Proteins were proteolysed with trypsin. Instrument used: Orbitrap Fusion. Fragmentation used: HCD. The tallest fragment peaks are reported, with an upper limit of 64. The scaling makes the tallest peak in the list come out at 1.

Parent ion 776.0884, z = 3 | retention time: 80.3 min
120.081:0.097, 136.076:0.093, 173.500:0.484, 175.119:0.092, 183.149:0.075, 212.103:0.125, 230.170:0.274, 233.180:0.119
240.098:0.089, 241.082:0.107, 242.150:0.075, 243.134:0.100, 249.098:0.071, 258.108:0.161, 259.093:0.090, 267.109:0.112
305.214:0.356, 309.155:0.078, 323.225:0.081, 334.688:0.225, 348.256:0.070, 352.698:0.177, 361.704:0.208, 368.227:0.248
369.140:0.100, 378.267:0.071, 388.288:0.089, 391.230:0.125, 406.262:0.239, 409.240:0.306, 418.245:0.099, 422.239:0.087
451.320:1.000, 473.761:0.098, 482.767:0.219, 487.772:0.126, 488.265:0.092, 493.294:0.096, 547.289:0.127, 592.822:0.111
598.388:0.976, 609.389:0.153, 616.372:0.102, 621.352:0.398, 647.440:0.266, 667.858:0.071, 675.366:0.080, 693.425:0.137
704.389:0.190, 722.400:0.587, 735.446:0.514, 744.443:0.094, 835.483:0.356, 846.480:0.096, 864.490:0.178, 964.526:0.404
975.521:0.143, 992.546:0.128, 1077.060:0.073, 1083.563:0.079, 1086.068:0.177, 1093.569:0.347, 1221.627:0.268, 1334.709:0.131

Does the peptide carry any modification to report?
Yes - a TMTpro tag on the N-terminus and a TMTpro tag on K14.

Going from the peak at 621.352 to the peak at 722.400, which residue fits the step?
Gap of 101.048 observed, consistent with residue mass 101.048 for threonine (T).

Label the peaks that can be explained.
y1 +K(tmtpro) (451.32), y2 +F (598.39), y3 +H (735.45), y3++ (368.23), y4 +E (864.49), y5 +Q (992.55), b1 +(tmtpro)-T (406.26), b2 +S (493.29), b3 +Q (621.35), b4 +T (722.40), b5 +L (835.48), b6 +E (964.53), b7 +E (1093.57), b8 +Q (1221.63), b9 +I (1334.71), y4-H2O (846.48), y5-NH3 (975.52), y5-H2O++ (487.77), y5-NH3++ (488.27), b4-H2O (704.39), a1 (378.27), int EQ-H2O (240.10), int EE-H2O (241.08), int QI (242.15), int LE (243.13), int EH-H2O (249.10), int EQ (258.11), int EE (259.09), int EH (267.11), immonium F (120.08), whole tag (305.21)

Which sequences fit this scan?
1. (tmtpro)-TSQTLEEQIQEHFK(tmtpro), 0.99

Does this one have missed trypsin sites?
None.